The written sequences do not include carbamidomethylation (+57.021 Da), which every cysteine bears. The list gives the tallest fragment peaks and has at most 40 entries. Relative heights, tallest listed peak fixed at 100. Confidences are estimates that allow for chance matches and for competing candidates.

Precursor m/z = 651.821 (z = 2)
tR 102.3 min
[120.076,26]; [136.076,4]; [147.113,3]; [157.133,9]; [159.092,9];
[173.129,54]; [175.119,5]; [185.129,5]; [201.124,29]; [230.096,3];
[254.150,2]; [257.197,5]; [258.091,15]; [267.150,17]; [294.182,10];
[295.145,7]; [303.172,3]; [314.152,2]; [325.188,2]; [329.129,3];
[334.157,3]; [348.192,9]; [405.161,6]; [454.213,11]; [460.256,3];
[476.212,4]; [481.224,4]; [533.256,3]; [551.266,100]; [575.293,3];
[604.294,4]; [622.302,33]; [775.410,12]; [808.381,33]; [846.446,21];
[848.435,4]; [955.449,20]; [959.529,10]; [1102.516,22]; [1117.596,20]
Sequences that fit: {"TVFFWAPCFK": 0.99}
Mods: only the fixed ones
Elemental formula: C66H87N13O13S
Calculated monoisotopic mass: 1301.6267 Da
Matched intensity: 73%
Bond coverage: 8 of 9
Order taken from the database: T1-V2
Labelled peaks:
[120.076,26] none; [136.076,4] none; [147.113,3] y1; [157.133,9] none; [159.092,9] imm. W;
[173.129,54] a2; [175.119,5] none; [185.129,5] none; [201.124,29] b2; [230.096,3] PC-CO internal;
[254.150,2] none; [257.197,5] none; [258.091,15] PC internal; [267.150,17] FF-CO internal; [294.182,10] y2;
[295.145,7] FF internal; [303.172,3] none; [314.152,2] none; [325.188,2] none; [329.129,3] APC internal;
[334.157,3] FW internal; [348.192,9] b3; [405.161,6] PCF internal; [454.213,11] y3; [460.256,3] none;
[476.212,4] none; [481.224,4] FFW internal; [533.256,3] y4-H2O; [551.266,100] y4; [575.293,3] none;
[604.294,4] none; [622.302,33] y5; [775.410,12] none; [808.381,33] y6; [846.446,21] none;
[848.435,4] none; [955.449,20] y7; [959.529,10] none; [1102.516,22] y8; [1117.596,20] none
Probably co-isolated: ALGTLASLVWDR (2+), giving y1 175.119, b2 185.129, y4 575.293, y6 775.410, y7 846.446, y8 959.529, y10 1117.596

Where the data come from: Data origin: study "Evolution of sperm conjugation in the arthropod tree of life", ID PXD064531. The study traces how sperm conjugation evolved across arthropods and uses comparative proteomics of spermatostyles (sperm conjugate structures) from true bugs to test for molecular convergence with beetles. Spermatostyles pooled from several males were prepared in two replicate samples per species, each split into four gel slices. Sample conditions: organism: Cuerna striata; material: spermatostyles (pooled from several males); extract: SDS-PAGE gel slice, in-gel tryptic digest; fraction: gel slice 4. Proteins were proteolysed with trypsin. Instrument of acquisition: Orbitrap Fusion Lumos.